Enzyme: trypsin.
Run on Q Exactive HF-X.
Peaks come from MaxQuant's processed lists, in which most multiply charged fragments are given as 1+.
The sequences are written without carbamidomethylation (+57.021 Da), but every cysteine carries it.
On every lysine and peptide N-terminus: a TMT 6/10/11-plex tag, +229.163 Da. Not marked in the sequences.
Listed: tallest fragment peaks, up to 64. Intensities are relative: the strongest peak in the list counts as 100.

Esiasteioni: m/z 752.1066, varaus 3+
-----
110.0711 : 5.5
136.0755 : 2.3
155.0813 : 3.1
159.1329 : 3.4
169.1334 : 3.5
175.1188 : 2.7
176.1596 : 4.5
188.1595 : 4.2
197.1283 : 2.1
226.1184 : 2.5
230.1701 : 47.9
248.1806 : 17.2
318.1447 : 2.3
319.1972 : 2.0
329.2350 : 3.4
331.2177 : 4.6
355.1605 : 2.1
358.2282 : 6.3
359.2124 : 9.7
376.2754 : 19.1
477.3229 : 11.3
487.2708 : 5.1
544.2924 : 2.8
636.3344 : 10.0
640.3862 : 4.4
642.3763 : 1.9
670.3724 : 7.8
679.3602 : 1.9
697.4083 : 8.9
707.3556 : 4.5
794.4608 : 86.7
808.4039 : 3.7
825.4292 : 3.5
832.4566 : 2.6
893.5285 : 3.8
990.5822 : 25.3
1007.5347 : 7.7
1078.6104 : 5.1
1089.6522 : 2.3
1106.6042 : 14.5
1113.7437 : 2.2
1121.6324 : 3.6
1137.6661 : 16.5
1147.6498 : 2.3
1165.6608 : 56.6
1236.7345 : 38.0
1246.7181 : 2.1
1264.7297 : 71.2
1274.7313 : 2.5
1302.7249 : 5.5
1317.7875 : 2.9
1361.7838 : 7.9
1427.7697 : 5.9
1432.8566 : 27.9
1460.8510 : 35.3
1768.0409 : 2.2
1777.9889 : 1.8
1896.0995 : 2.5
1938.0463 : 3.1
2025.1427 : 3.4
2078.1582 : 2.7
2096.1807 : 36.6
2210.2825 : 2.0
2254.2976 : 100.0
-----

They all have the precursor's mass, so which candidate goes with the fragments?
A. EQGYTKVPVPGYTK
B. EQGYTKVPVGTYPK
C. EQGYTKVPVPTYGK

Option A: EQGYTKVPVPGYTK.

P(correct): 0.99
Peak assignments:
mz,ion
136.0755,immonium Y
155.0813,internal PG
169.1334,internal VP-CO
197.1283,internal VP
230.1701,intact tag
318.1447,internal PGY
331.2177,a(1)
359.2124,b(1)
376.2754,y(1)
477.3229,y(2)
487.2708,b(2)
544.2924,b(3)
640.3862,y(3)
679.3602,a(4)
697.4083,y(4)
707.3556,b(4)
794.4608,y(5)
808.4039,b(5)
893.5285,y(6)
990.5822,y(7)
1089.6522,y(8)
1137.6661,a(6)
1147.6498,b(6)-H2O
1165.6608,b(6)
1236.7345,a(7)
1246.7181,b(7)-H2O
1264.7297,b(7)
1361.7838,b(8)
1432.8566,a(9)
1460.8510,b(9)
1768.0409,y(12)
1777.9889,b(12)
1896.0995,y(13)
2254.2976,parent